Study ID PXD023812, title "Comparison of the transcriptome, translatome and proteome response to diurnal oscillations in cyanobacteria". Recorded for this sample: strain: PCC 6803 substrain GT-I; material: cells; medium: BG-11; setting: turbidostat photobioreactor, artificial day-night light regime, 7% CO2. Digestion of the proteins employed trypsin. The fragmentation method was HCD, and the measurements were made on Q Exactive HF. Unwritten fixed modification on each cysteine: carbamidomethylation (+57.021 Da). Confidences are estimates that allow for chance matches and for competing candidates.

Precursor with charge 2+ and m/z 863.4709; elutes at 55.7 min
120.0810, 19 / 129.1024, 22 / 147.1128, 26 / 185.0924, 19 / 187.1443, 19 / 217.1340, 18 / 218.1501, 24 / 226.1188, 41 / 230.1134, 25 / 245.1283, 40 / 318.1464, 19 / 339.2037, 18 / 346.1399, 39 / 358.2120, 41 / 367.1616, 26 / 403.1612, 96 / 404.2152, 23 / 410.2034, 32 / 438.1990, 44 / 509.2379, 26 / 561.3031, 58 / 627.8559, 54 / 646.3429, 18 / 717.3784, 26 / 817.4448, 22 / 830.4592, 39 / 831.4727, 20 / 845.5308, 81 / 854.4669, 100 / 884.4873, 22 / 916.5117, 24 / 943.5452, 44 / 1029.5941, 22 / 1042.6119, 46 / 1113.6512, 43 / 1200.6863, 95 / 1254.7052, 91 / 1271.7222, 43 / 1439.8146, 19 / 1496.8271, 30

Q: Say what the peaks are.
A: y1 at 147.1128; y4 at 404.2152; y6 at 646.3429; y7 at 717.3784; y8 at 830.4592; y9 at 943.5452; y10 at 1042.6119; y11 at 1113.6512; y12 at 1200.6863; y13 at 1271.7222; y15 at 1439.8146; y16 at 1496.8271; b2 at 230.1134; y1-H2O at 129.1024; y13-NH3 at 1254.7052; y13-NH3++ at 627.8559; b4-NH3 at 367.1616; b5-NH3 at 438.1990; b6-NH3 at 509.2379; parent-H2O++ at 854.4669; GPA internal at 226.1188

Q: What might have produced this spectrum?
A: QTGPAASAVILALEAGEK, 99%

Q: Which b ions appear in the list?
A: b2.

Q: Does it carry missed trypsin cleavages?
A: Missed sites: 0.

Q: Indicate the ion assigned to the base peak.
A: The peak at m/z 854.4669 is parent-H2O++: the whole peptide after loss of water.